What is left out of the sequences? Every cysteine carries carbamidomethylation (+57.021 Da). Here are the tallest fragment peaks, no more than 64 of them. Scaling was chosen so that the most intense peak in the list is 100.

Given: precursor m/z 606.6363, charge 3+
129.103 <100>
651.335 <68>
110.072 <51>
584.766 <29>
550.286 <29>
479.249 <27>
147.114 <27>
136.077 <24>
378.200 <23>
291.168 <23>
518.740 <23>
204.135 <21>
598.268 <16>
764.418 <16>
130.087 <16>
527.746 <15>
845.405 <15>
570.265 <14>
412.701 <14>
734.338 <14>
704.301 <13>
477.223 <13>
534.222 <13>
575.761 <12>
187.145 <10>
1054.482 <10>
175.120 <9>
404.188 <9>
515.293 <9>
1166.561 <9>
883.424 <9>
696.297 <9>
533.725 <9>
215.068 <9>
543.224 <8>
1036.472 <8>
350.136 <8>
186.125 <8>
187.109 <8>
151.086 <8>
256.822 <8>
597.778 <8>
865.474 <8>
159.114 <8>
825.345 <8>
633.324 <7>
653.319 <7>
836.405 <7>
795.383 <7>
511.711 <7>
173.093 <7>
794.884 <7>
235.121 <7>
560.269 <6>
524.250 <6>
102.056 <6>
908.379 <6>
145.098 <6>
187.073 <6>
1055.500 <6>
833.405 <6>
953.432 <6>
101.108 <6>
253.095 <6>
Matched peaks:
m/z 147.114: y1 +K
m/z 204.135: y2 +G
m/z 291.168: y3 +S
m/z 378.200: y4 +S
m/z 479.249: y5 +T
m/z 550.286: y6 +A
m/z 651.335: y7 +T
m/z 764.418: y8 +I
m/z 865.474: y9 +T
m/z 1166.561: y12 +GDE
m/z 794.884: y16^2
m/z 845.405: y17^2 +T
m/z 412.701: b8^2
m/z 953.432: b9 +E
m/z 477.223: b9^2
m/z 1054.482: b10 +T
m/z 527.746: b10^2
m/z 836.405: b17^2
m/z 129.103: y1-18
m/z 130.087: y1-17
m/z 186.125: y2-18
m/z 187.109: y2-17
m/z 633.324: y7-18
m/z 404.188: b8-17^2
m/z 1036.472: b10-18
m/z 518.740: b10-18^2
m/z 101.108: a1
m/z 145.098: internal TA-28
m/z 173.093: internal TA
m/z 253.095: internal DH
m/z 102.056: E immonium
m/z 110.072: H immonium
m/z 795.383: y16^2 13C
Top hit: KTGLDHGDETITATSSGK
Chance of being right: 0.99
PTMs: none | Chemical formula: C74H124N22O31 | Monoisotopic mass: 1816.8803 Da | Error: +3.7 ppm | Explained intensity: 66% | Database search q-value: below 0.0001 | Taxon: Candida albicans | Precursor neutral mass: 1816.887 Da

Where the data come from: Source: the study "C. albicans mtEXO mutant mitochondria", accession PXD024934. Source organism: Candida albicans. Sample conditions: material: isolated mitochondria; extract: FASP trypsin digest. Digested with trypsin. Acquired on LTQ Orbitrap Elite with HCD.